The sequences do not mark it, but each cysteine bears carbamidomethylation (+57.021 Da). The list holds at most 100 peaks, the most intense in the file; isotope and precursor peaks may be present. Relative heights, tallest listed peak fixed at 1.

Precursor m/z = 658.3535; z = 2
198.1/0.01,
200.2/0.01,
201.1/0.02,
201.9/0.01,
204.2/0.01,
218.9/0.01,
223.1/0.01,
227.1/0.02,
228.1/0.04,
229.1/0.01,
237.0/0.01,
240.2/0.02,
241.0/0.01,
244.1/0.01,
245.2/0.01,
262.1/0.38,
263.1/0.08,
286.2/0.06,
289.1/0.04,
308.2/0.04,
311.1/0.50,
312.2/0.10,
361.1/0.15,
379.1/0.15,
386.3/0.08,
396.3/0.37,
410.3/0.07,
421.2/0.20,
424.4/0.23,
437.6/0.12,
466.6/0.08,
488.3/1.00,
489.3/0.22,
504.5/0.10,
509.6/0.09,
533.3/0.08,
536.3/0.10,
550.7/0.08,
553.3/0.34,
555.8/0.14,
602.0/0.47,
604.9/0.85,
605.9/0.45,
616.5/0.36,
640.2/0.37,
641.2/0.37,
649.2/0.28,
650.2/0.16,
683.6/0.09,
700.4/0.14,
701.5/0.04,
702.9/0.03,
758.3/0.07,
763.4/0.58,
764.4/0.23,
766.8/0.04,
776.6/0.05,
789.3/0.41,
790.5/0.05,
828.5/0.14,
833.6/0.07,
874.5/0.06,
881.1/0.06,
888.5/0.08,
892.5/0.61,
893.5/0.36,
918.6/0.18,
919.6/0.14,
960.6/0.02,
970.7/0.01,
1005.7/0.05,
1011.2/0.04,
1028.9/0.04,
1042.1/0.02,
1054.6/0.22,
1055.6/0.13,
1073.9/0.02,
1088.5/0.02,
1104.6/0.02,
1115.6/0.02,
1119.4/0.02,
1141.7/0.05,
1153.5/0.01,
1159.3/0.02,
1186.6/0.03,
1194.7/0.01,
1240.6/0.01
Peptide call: (+26.02)-LGNIEFKPESR (uncertain)
Ions assigned: 262.1 y2; 311.1 b3; 396.3 a4; 424.4 b4; 488.3 y4; 489.3 y4 iso1; 536.3 b5-17; 553.3 b5; 616.5 y5; 649.2 prec-18^2+; 700.4 b6; 701.5 b6 iso1; 763.4 y6; 764.4 y6 iso1; 828.5 b7; 874.5 y7-18; 892.5 y7; 893.5 y7 iso1; 1005.7 y8; 1054.6 b9; 1055.6 b9 iso1; 1141.7 b10

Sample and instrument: The sample material stems from Homo sapiens. Proteins were proteolysed with trypsin. MS2 resolution: low (0.5 m/z tolerance).